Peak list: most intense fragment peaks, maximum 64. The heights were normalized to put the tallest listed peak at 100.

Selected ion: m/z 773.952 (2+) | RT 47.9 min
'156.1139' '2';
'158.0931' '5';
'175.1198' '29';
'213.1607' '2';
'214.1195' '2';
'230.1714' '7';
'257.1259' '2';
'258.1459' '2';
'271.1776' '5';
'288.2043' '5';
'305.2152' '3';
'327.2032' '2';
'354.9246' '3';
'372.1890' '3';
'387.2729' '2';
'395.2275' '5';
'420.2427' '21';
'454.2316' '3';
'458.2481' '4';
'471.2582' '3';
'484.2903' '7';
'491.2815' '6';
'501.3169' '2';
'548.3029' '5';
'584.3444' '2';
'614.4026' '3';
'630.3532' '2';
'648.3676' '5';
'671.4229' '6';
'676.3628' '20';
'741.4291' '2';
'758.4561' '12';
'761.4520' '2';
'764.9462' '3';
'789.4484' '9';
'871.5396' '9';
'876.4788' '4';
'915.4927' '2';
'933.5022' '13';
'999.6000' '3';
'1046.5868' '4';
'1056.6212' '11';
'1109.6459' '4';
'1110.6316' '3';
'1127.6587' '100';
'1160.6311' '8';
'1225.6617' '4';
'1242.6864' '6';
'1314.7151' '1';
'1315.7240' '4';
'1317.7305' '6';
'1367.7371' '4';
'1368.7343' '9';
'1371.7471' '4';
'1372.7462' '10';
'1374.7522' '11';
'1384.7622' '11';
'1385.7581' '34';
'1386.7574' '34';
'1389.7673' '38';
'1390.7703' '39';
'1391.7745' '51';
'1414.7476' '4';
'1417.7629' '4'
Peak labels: y1 175.1198, y2 288.2043, y3 387.2729, y4 501.3169, y5 614.4026, y6 671.4229, y7 758.4561, y8 871.5396, y9 999.6000, y10 1056.6212, y11 1127.6587, b1 420.2427, b2 491.2815, b3 548.3029, b4 676.3628, b5 789.4484, b6 876.4788, b7 933.5022, b8 1046.5868, b9 1160.6311, y1-NH3 158.0931, y2-NH3 271.1776, y4-NH3 484.2903, y7-NH3 741.4291, y11-H2O 1109.6459, y11-NH3 1110.6316, b7-H2O 915.4927, a4 648.3676, a5 761.4520, p-H2O²⁺ 764.9462, int. VL 213.1607, int. NV 214.1195, int. AGQ 257.1259, int. ISG 258.1459, int. LNV 327.2032, int. SGLN 372.1890, cleaved tag 305.2152
Shortlist:
#1 [TMTpro]-DAGQISGLNVLR (0.99)
Mods: a TMTpro tag on the N-terminus; Molecular formula: C60[13C]7H116N18[15N]2O21; Theoretical neutral mass: 1545.8799 Da; Matched intensity: 51%; Bonds covered: 11 of 11; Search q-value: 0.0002; Protein match: Stress-70 protein, mitochondrial (Hspa9, P38647); Position in protein: 207-218; Taxon: Mus musculus; Observed mass: 1545.889 Da; Order taken from the database: none

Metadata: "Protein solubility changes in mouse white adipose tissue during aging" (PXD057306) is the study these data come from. The biological material was derived from Mus musculus. Sample details: run type: fraction series; material: white adipose tissue; fraction: basic pH reverse phase fraction 34. Digestion: trypsin. Recorded with HCD fragmentation (instrument: Q Exactive HF).